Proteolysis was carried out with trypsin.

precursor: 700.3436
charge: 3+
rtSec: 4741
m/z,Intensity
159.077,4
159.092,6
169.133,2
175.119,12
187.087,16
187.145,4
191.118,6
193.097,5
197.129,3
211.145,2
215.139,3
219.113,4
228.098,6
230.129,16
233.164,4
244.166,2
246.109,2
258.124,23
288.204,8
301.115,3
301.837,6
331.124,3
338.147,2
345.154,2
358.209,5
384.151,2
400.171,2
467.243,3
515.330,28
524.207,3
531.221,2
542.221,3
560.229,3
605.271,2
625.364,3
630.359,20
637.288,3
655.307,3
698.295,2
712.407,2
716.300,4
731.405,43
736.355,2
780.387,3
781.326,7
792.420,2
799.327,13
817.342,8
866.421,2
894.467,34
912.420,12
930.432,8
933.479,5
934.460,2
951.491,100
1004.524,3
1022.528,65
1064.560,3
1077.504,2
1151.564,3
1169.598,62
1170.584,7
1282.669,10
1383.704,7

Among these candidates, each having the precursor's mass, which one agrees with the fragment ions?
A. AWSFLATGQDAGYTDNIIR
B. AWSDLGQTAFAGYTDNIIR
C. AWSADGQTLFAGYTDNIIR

C.

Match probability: 99%
Ion assignments:
- 159.077: internal SA
- 159.092: imm(W)
- 175.119: y1
- 187.145: internal TL-CO
- 191.118: internal FA-CO
- 197.129: internal TL-H2O
- 215.139: internal TL
- 219.113: internal FA
- 230.129: a2
- 258.124: b2
- 288.204: y2
- 301.115: internal DGQ
- 331.124: internal TDN
- 345.154: b3
- 467.243: y8-H2O^2
- 515.330: y4
- 531.221: b5
- 630.359: y5
- 698.295: b7-H2O
- 716.300: b7
- 731.405: y6
- 817.342: b8
- 894.467: y7
- 912.420: b9-H2O
- 930.432: b9
- 933.479: y8-H2O
- 934.460: y8-NH3
- 951.491: y8
- 1004.524: y9-H2O
- 1022.528: y9
- 1077.504: b10
- 1169.598: y10
- 1282.669: y11